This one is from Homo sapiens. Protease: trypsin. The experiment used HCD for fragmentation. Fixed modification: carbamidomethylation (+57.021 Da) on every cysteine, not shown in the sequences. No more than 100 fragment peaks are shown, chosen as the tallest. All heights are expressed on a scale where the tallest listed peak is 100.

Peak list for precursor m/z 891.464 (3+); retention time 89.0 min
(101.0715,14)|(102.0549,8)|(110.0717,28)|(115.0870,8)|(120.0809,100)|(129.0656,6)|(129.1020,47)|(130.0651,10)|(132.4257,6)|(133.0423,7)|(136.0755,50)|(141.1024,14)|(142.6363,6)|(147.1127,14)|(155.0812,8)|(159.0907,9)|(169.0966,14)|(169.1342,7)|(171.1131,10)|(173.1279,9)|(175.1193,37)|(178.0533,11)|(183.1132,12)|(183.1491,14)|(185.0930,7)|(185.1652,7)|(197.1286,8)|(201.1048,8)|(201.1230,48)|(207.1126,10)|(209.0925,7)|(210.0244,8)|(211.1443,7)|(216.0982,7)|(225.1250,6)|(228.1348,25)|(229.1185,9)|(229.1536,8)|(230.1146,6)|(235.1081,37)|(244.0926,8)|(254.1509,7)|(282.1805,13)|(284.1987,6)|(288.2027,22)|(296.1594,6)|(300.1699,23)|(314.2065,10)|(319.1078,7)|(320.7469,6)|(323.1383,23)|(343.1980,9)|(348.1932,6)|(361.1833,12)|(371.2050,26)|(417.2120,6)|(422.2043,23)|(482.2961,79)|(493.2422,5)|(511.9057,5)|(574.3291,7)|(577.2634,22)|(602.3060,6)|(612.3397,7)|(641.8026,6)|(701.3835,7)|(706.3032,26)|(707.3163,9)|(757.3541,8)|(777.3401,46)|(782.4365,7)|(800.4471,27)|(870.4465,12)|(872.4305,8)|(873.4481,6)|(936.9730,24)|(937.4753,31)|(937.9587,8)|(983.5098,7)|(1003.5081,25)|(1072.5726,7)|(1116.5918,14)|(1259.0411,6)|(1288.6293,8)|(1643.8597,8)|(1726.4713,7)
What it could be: {"VTTSQLAVPPTTCTVLLLAESEGER": "90%"}
Molecular formula: C114H194N30O41S
Theoretical neutral mass: 2671.3738 Da
Backbone bonds with an ion: 10 of 24
Taxon: Homo sapiens
Residues the ladder does not order: V1-T2, T3-A7, P9-V15, S21-E22, G23-E24
Marked peaks: 175.1193 [y1] | 361.1833 [y3] | 577.2634 [y5] | 706.3032 [y6] | 777.3401 [y7] | 1003.5081 [y9] | 1116.5918 [y10] | 936.9730 [y17^2] | 201.1230 [b2] | 701.3835 [b7] | 800.4471 [b8] | 183.1132 [b2-18] | 612.3397 [b6-18] | 782.4365 [b8-18] | 173.1279 [a2] | 284.1987 [int. LAV] | 296.1594 [int. PPT] | 314.2065 [int. TVL] | 101.0715 [imm(Q)] | 102.0549 [imm(E)] | 133.0423 [imm(C(cam))] | 937.4753 [y17^2 M+1]